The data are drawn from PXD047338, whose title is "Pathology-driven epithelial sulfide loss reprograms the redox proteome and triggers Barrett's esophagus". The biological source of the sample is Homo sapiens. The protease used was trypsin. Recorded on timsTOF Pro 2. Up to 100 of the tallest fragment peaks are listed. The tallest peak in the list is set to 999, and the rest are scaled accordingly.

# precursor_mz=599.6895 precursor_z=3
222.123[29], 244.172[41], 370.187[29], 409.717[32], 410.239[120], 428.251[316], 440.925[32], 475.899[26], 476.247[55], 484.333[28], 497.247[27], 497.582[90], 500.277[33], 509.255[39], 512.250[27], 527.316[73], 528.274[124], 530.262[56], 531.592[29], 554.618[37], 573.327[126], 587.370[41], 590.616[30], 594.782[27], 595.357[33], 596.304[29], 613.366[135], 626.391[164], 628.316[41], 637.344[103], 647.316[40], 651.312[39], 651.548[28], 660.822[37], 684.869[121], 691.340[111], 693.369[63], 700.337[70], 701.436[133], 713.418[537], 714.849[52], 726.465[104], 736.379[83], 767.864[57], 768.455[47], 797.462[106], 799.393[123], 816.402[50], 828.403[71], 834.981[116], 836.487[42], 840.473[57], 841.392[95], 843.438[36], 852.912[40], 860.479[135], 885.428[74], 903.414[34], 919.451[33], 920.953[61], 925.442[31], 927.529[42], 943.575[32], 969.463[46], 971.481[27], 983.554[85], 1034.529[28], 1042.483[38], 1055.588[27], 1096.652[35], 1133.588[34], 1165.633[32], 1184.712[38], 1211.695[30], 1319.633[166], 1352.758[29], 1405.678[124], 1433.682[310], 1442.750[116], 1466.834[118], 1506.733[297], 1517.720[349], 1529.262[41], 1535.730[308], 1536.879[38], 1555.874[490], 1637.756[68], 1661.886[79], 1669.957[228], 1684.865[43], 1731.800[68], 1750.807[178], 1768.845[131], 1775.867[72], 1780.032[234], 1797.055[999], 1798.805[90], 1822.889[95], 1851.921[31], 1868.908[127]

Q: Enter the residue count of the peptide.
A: 16 amino acid residues.

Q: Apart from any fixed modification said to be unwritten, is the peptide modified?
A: None to report.

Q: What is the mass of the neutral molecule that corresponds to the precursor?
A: Applying (m/z − 1.00728) × 3 yields 1796.047 Da.

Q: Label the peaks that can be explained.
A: 573.327 [y5], 701.436 [y6 +K], 943.575 [y8 +EL], 1184.712 [y10 +LQ], 1555.874 [y14], 834.981 [y15 2+ +L], 613.366 [b6], 726.465 [b7 +L], 983.554 [b9 +QE], 1096.652 [b10 +L], 1466.834 [b13 +KQN], 428.251 [y4-NH3], 527.316 [y9-H2O 2+], 684.869 [y12-NH3 2+], 595.357 [b6-H2O], 836.487 [b8-H2O], 1797.055 [parent]

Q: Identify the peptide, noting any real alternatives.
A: {"KLGINSLQELKQNIAK": "99%"}

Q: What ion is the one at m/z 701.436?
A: m/z 701.436: y6, the last 6 residues (KQNIAK), charge 1+.